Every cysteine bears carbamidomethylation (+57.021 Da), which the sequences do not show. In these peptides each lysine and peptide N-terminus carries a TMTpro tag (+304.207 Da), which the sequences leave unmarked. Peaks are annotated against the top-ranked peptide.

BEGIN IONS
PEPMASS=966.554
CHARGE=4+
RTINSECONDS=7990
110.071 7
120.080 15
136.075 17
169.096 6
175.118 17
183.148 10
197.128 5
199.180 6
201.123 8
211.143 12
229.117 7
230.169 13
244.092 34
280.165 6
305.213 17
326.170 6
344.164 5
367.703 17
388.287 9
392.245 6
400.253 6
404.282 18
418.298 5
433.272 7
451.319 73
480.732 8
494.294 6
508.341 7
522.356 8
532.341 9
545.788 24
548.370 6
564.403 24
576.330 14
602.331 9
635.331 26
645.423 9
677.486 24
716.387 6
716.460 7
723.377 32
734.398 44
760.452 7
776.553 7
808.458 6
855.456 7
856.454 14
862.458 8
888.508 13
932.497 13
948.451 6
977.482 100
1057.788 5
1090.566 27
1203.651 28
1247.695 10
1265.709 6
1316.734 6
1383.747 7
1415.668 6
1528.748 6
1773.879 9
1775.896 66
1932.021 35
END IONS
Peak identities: 451.319 -> y1+ +K | 564.403 -> y2+ +I | 677.486 -> y3+ +L | 776.553 -> y4+ +V | 392.245 -> b1+ +S | 635.331 -> b3+ +EN | 734.398 -> b4+ +V | 862.458 -> b5+ +Q | 977.482 -> b6+ +D | 1090.566 -> b7+ +L | 1203.651 -> b8+ +L | 1316.734 -> b9+ +L | 1265.709 -> y22-NH3++ | 716.387 -> b4-H2O+ | 305.213 -> cleaved tag
Candidate peptides:
1. SENVQDLLLLDVTPLSLGIETAGGVM[Oxidation]TVLIK (90%)
Modified residues: oxidation on M26
Elemental formula: C160[13C]14H298N36[15N]4O54S
Intensity explained: 41%
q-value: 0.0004
Protein match: Heat shock cognate 71 kDa protein (Hspa8, P63017)
Position in protein: 385-415
Protein's organism: Mus musculus
Order not fixed by the main ion series: E2-N3, L10-T27

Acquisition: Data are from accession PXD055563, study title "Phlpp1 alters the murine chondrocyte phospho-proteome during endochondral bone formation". The sample is from Mus musculus. Conditions of this sample: material: chondrocytes; extract: total protein (unenriched); fraction: 11. Digestion protease: trypsin. Instrument: Orbitrap Fusion Lumos.